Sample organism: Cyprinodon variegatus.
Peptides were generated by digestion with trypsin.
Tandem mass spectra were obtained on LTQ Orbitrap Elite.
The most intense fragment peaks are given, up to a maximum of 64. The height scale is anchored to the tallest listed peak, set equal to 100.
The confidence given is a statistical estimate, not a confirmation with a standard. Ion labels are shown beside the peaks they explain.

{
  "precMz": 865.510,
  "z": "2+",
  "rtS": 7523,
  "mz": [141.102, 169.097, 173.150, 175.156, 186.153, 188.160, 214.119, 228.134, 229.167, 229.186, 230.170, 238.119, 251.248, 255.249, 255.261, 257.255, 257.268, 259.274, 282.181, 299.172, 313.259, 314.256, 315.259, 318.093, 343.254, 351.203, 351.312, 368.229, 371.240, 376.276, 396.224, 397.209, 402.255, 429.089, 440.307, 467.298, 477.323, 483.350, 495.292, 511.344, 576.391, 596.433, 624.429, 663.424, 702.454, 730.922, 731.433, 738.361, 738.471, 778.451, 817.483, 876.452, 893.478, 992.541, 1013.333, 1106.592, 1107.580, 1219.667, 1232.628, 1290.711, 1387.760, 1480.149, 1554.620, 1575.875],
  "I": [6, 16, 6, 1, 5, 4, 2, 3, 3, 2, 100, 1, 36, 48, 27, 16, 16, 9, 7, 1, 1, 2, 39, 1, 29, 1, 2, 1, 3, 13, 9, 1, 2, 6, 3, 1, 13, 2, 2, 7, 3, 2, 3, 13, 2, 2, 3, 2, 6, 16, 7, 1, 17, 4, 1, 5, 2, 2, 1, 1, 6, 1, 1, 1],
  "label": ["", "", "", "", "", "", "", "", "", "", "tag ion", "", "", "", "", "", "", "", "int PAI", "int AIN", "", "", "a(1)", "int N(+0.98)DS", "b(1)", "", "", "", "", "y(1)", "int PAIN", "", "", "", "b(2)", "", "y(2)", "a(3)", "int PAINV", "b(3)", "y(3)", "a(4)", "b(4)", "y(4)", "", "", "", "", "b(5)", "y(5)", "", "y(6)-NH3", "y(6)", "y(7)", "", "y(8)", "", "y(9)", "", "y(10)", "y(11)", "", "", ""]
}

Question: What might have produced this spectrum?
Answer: (+229.16)-IPAINVN(+0.98)DSVTK(+229.16)
Reliability: 0.99

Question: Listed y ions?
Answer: y1, y2, y3, y4, y5, y6, y7, y8, y9, y10 and y11.